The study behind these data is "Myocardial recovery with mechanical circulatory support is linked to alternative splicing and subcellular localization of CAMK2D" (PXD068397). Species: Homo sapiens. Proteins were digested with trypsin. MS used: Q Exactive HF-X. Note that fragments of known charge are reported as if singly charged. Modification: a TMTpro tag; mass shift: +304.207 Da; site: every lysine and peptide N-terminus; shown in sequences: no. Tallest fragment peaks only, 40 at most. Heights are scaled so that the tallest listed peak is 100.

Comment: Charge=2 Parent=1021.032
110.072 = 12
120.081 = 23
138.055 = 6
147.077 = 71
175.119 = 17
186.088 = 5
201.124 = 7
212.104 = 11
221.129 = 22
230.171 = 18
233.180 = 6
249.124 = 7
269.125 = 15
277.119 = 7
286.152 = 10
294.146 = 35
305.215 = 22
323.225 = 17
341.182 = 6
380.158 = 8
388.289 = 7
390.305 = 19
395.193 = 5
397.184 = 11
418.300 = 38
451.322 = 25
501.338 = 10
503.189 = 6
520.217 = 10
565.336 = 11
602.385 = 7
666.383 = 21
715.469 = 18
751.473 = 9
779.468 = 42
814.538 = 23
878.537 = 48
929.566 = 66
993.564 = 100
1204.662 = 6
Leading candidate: IM[Oxidation]TLVDPNGQGTVTFQ (confidence 99%)
Modified residues: oxidation on M2
Chemical formula: C83[13C]7H146N20[15N]2O29S
Calculated mass: 2040.0522 Da
Backbone bonds with an ion: 10 of 15
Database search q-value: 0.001
Residues whose order the peaks leave open: P7-N8, G9-V13
Assigned peaks:
147.077: y1 +Q
294.146: y2 +F
395.193: y3 +T
418.300: b1 +I
565.336: b2 +M[Oxidation]
666.383: b3 +T
779.468: b4 +L
878.537: b5 +V
993.564: b6 +D
1204.662: b8 +PN
277.119: y2-NH3
501.338: b2-CH4SO
602.385: b3-CH4SO
715.469: b4-CH4SO
814.538: b5-CH4SO
929.566: b6-CH4SO
390.305: a1
751.473: a4
186.088: int. GQ
201.124: int. TV
212.104: int. PN
221.129: int. TF-CO
249.124: int. TF
269.125: int. PNG
397.184: int. PNGQ
120.081: imm(F)
305.215: whole tag